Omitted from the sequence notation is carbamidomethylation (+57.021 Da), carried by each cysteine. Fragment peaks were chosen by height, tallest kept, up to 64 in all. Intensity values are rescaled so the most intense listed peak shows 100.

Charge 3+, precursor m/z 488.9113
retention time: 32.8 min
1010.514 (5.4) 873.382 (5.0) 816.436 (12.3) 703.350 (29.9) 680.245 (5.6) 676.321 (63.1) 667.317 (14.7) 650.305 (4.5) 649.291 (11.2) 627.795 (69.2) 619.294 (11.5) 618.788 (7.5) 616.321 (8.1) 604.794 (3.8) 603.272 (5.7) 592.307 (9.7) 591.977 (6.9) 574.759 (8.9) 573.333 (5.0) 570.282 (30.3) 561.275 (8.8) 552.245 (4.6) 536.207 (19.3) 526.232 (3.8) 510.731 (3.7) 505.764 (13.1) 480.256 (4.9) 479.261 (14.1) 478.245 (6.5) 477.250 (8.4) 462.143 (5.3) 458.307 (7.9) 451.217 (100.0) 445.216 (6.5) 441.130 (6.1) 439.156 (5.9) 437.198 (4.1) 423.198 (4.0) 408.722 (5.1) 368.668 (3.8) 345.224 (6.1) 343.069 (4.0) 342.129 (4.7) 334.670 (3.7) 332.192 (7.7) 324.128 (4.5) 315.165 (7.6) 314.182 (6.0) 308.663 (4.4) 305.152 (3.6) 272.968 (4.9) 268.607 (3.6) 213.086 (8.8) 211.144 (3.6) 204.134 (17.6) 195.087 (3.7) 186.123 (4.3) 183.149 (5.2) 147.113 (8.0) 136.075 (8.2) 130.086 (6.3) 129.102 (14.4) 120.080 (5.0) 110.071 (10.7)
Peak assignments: 147.113 = y1+; 204.134 = y2+; 332.192 = y3+; 479.261 = y4+; 616.321 = y5+; 308.663 = y5++; 703.350 = y6+; 816.436 = y7+; 408.722 = y7++; 477.250 = y8++; 1010.514 = y9+; 505.764 = y9++; 570.282 = y10++; 627.795 = y11++; 676.321 = y12++; 451.217 = y12+++; 211.144 = b2+; 649.291 = b6+; 129.102 = y1-H2O+; 130.086 = y1-NH3+; 186.123 = y2-H2O+; 314.182 = y3-H2O+; 315.165 = y3-NH3+; 561.275 = y10-H2O++; 618.788 = y11-H2O++; 667.317 = y12-H2O++; 437.198 = b4-H2O+; 183.149 = a2+; 195.087 = int. GH; 213.086 = int. PN(+0.98); 324.128 = int. EGH; 342.129 = int. PN(+0.98)E; 439.156 = int. N(+0.98)EGH; 536.207 = int. PN(+0.98)EGH; 110.071 = immonium H; 120.080 = immonium F
Possible peptides:
* IPN(+0.98)EGHISHFQGK | 0.99
PTMs: deamidation on N3
Molecular formula: C65H97N19O20
Calculated monoisotopic mass: 1463.7157 Da
Intensity explained: 78%
Protein match: Neural cell adhesion molecule L1-like protein (CHL1, O00533)
Protein positions: 94-106
Organism: Homo sapiens

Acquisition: Taxonomy: Homo sapiens. The peptides result from digestion with trypsin. Method used for fragmentation: HCD.